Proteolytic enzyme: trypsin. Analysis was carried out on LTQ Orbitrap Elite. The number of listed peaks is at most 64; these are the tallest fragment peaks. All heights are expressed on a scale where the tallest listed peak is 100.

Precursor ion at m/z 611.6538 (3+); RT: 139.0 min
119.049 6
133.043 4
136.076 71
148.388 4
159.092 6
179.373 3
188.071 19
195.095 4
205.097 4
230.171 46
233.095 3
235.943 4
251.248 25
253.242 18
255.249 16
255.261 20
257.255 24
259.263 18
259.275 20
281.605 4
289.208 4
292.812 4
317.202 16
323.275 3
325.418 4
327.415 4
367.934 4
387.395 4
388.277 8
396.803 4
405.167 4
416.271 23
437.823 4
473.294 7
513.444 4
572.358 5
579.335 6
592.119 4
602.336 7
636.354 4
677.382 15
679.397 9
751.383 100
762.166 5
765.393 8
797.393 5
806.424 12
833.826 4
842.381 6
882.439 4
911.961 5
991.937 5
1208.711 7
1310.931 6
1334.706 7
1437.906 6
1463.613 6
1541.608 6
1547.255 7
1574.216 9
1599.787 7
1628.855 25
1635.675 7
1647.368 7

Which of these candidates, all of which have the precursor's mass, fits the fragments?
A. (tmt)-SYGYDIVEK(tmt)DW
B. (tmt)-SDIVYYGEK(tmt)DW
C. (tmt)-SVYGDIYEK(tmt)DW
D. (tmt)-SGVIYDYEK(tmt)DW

C: (tmt)-SVYGDIYEK(tmt)DW.

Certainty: 99%
Identified fragments:
mz,ion
205.097,y1 +W
677.382,y3 +K(tmt)D
806.424,y4 +E
317.202,b1 +(tmt)-S
416.271,b2 +V
579.335,b3 +Y
636.354,b4 +G
751.383,b5 +D
1628.855,b10
289.208,a1
388.277,a2
473.294,K(tmt)D internal
602.336,EK(tmt)D internal
765.393,YEK(tmt)D internal
136.076,Y immonium
159.092,W immonium
230.171,tag ion